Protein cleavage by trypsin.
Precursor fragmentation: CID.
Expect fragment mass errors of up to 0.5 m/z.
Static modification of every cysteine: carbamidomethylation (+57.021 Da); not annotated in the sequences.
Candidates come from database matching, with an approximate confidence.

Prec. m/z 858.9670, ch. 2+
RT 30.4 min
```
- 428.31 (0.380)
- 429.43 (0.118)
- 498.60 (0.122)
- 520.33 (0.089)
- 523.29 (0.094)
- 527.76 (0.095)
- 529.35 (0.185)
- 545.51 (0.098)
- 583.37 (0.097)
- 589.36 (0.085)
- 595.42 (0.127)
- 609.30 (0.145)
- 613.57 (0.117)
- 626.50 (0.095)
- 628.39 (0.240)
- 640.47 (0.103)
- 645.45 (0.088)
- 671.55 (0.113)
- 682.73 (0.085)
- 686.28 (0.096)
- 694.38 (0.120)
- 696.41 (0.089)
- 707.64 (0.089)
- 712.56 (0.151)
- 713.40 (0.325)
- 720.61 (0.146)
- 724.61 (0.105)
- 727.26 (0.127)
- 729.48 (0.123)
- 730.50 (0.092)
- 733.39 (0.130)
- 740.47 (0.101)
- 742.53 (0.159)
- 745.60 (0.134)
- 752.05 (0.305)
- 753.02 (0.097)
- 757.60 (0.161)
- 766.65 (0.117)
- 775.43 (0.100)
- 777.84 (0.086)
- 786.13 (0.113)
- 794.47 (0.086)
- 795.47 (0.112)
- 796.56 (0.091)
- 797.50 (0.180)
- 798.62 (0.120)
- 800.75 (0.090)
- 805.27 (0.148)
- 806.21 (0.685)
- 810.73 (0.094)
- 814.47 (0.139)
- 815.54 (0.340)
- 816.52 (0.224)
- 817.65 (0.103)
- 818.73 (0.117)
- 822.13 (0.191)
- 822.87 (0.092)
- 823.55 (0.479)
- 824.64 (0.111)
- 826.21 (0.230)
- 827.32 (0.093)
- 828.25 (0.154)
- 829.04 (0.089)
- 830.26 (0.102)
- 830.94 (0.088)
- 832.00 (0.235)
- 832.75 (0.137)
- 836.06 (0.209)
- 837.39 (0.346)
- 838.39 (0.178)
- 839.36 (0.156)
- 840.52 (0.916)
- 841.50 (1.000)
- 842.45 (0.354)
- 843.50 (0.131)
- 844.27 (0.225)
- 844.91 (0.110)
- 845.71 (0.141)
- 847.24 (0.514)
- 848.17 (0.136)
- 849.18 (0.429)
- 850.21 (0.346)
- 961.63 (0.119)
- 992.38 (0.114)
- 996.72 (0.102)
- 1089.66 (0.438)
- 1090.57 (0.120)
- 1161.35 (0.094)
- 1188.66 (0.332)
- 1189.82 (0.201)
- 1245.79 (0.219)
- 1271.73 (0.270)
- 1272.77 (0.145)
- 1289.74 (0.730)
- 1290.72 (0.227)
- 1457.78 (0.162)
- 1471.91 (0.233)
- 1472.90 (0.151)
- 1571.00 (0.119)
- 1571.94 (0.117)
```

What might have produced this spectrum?
YNIRGENIEVTPALK (almost certain)

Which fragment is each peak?
428.31 = y4+, 628.39 = y6+ +VT, 757.60 = y7+ +E, 733.39 = b6+, 847.24 = b7+ +N, 1089.66 = b9+ +IE, 1188.66 = b10+ +V, 1289.74 = b11+ +T, 1457.78 = b13+ +PA, 1571.00 = b14+ +L, 1271.73 = b11-H2O+, 529.35 = y5+ or b4-H2O+, 429.43 = y4+ isotope, 848.17 = b7+ isotope, 1090.57 = b9+ isotope, 1189.82 = b10+ isotope, 1272.77 = b11-H2O+ isotope, 1290.72 = b11+ isotope, 1571.94 = b14+ isotope

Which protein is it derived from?
Ribosome hibernation promotion factor (yvyD, P28368), residues 3 to 17.

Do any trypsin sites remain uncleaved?
1, C-terminal to R4.

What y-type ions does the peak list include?
y4, y6 and y7.

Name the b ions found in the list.
b6, b7, b9, b10, b11, b13 and b14.